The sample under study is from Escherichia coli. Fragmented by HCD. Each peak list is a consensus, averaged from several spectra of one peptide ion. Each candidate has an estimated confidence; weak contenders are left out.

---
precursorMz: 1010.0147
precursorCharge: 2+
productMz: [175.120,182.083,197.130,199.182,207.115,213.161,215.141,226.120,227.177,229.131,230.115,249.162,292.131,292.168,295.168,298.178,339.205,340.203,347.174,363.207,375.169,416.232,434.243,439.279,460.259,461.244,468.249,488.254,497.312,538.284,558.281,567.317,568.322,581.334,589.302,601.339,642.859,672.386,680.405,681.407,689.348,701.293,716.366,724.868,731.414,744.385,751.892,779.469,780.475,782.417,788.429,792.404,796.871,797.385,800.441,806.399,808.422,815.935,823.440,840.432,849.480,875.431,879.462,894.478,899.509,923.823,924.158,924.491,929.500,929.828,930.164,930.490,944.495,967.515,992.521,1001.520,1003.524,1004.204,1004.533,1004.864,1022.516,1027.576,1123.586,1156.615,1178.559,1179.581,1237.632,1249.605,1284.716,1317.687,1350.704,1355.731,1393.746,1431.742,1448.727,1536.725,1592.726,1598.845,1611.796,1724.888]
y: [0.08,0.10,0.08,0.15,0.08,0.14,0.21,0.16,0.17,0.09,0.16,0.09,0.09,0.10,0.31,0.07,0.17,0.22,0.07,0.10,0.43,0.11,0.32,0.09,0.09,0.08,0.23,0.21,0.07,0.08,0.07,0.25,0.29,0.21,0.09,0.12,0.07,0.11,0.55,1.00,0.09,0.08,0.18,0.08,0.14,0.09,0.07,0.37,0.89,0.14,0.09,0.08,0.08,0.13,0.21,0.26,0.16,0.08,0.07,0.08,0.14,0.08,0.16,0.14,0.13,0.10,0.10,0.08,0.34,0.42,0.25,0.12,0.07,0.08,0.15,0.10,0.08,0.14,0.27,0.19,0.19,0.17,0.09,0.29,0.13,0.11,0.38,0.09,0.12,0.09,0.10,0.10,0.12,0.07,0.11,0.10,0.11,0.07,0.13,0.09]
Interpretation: AYKAPSLYQTNPNYILY [almost certain]
Molecular formula: C96H139N21O27
Calculated monoisotopic mass: 2018.0149 Da
Share of listed intensity explained: 24%
Source protein: Ferrienterobactin receptor (fepA, P05825)
Residues: 487-503
Organism: Escherichia coli
Order not shown by the fragments: A1-K3, P5-L7, Q9-T10, P12-N13
Ion assignments:
- 375.17: int(PNY)
- 1237.63: b11
- 434.24: b4
- 295.17: y2
- 1004.53: b9-H2O
- 806.40: b14++
- 488.25: int(PNYI)
- 894.48: b8
- 782.42: y6
- 731.41: b7
- 1611.80: b14
- 601.34: int(PNYIL)
- 1448.73: b13
- 416.23: b4-H2O
- 363.21: b3
- 182.08: y1
- 1724.89: b15
- 589.30: int(PSLYQ)
- 1123.59: b10
- 460.26: int(YKAP)
- 724.87: b13++
- 461.24: int(PSLY)
- 207.12: a2
- 298.18: int(PSL)